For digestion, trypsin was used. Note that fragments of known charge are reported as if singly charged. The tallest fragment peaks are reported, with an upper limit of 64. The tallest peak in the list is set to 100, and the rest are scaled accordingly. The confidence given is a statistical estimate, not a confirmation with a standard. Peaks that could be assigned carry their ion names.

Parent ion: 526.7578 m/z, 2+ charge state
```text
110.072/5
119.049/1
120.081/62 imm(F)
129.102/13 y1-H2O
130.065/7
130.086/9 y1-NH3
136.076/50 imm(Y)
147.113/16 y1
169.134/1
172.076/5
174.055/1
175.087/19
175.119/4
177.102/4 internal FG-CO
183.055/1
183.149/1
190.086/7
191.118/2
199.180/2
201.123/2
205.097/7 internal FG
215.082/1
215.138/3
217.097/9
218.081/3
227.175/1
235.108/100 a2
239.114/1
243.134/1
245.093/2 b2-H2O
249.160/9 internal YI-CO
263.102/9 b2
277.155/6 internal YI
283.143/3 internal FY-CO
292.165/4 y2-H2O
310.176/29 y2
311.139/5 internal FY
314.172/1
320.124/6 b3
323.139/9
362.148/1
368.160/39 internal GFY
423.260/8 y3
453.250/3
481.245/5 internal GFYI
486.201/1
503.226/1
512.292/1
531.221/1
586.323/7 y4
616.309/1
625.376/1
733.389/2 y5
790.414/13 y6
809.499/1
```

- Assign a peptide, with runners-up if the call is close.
  DFGFYIYK (99%)

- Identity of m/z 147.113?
  The ion y1 gives the peak at m/z 147.113; it corresponds to the last residue (K), charge 1+.

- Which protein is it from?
  Cell division cycle and apoptosis regulator protein 1 (LOC118268117, A0A9R0D306, Spodoptera frugiperda), residues 748 to 755; it is shared, with other genes numbering 2.

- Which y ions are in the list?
  y1, y2, y3, y4, y5 and y6.

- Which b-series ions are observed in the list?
  b2 and b3.